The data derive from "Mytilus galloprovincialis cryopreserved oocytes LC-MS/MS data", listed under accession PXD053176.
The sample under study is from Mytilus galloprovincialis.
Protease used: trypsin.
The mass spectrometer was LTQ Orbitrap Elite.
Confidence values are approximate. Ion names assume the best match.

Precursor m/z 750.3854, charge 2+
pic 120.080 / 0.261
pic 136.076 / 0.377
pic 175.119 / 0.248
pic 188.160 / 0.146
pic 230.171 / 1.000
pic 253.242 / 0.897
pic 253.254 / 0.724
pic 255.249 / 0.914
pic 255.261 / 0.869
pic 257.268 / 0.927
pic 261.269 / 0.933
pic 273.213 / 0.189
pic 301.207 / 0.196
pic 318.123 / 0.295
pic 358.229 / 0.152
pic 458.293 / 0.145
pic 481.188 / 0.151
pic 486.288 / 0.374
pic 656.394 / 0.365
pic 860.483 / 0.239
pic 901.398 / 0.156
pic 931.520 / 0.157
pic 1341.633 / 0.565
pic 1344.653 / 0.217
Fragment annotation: 175.119 is y1, 901.398 is y8, 301.207 is b1, 358.229 is b2, 486.288 is b3, 656.394 is b5, 860.483 is b7, 931.520 is b8, 318.123 is y2-NH3, 481.188 is y3-NH3, 273.213 is a1, 458.293 is a3, 120.080 is imm. F, 136.076 is imm. Y, 230.171 is tag ion
Top hit: (tmt)-AGQLGFGAAYC(cam)R
Confidence in the match: 99%
Formula: C63[13C]4H103N18[15N]O18S
Share of listed intensity explained: 41%
Backbone bonds with an ion: 8 of 11
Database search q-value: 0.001
Source protein: Isobutyryl-CoA dehydrogenase, mitochondrial (MGAL_10B036585, A0A8B6BVU6)
Neutral mass: 1498.756 Da